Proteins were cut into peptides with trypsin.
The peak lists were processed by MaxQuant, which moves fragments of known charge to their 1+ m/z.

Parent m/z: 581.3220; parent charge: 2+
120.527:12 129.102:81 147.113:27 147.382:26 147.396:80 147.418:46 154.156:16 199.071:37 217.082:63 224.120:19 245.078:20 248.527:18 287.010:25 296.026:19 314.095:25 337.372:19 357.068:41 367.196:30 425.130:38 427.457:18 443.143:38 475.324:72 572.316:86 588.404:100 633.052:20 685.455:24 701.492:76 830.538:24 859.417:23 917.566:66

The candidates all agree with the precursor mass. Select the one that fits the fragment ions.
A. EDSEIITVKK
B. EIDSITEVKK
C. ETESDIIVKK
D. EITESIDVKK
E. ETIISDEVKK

The answer is EDSEIITVKK, option A. Series b and y, matched ions: 7 for A, 1 for B, 1 for C, 1 for D and 1 for E.

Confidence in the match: 99%
Matched peaks: 129.102 (y1-H2O), 147.113 (y1), 217.082 (a2), 245.078 (b2), 314.095 (b3-H2O), 443.143 (b4-H2O), 475.324 (y4), 572.316 (prec-H2O++), 588.404 (y5), 701.492 (y6), 830.538 (y7), 917.566 (y8)